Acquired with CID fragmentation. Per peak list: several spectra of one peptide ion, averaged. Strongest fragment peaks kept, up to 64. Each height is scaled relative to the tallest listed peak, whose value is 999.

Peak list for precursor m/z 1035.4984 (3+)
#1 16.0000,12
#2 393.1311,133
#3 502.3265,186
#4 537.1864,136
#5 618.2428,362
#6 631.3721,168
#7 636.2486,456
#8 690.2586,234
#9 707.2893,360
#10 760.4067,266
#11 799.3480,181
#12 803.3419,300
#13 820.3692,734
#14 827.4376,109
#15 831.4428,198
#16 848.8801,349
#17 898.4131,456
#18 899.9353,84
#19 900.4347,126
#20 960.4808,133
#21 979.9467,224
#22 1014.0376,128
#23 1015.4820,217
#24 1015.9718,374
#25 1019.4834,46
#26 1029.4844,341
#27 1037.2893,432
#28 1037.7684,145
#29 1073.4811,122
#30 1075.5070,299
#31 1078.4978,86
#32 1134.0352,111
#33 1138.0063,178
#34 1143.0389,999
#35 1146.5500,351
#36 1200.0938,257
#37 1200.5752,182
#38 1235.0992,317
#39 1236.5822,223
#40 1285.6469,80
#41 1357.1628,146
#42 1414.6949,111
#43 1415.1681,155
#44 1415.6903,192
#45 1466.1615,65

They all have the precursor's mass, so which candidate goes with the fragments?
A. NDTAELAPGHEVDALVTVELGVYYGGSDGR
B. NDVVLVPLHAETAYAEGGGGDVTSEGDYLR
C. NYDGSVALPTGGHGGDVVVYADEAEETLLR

C (NYDGSVALPTGGHGGDVVVYADEAEETLLR). Matched b and y ions: 0 for A, 0 for B and 19 for C.

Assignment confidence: almost certain
Annotated peaks: b(3) = 393.13; y(4) = 502.33; b(5) = 537.19; b(6)-H2O = 618.24; y(5) = 631.37; b(6) = 636.25; b(7)-NH3 = 690.26; b(7) = 707.29; y(6) = 760.41; b(17)++ = 799.35; b(8)-NH3 = 803.34; b(8) = 820.37; y(7) = 831.44; b(18)++ = 848.88; b(19)++ = 898.41; y(8) = 960.48; b(20)++ = 979.95; b(21)++ = 1015.48; b(21)++ isotope = 1015.97; precursor-H2O+++ = 1029.48; b(11) = 1075.51; y(22)-H2O++ = 1134.04; y(22)++ = 1143.04; y(10) = 1146.55; y(24)++ = 1235.10